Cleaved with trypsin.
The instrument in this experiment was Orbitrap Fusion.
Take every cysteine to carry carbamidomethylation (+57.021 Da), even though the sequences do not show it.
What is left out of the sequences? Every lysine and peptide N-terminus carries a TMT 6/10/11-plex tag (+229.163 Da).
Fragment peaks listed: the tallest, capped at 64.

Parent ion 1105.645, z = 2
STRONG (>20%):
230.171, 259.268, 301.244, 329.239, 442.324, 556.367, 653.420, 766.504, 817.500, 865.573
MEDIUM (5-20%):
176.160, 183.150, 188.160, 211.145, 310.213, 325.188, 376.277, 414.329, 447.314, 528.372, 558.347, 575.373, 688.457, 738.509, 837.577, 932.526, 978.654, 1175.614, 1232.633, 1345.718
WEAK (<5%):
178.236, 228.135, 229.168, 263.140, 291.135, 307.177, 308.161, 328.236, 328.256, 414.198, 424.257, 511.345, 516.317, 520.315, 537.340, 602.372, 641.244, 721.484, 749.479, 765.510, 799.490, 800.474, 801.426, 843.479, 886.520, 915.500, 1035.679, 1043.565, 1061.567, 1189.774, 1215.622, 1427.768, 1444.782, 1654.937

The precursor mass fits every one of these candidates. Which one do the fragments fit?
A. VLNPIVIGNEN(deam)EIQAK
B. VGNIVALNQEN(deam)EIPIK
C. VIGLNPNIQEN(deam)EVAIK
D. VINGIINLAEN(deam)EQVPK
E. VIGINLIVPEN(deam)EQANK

A fits best.

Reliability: 99%
Matched peaks:
ion	m/z
tag ion	230.171
b3	556.367
b1	329.239
b2	442.324
a1	301.244
b5	766.504
y5	817.500
b4	653.420
b6	865.573
y1	376.277
y2	447.314
y3	575.373
a5	738.509
y6	932.526
y4	688.457
a3	528.372
y9	1232.633
b7	978.654
internal PI	211.145
y10	1345.718
internal PIV	310.213
internal PI-CO	183.150
a2	414.329
internal LNP	325.188
y3-NH3	558.347
a6	837.577
y8	1175.614
y11	1444.782
y5-H2O	799.490
b5-NH3	749.479
y7	1061.567
internal LN	228.135
y6-NH3	915.500
y5-NH3	800.474
internal NPIV	424.257
y7-H2O	1043.565
b8	1035.679
y11-NH3	1427.768
internal IGNE	414.198
y13	1654.937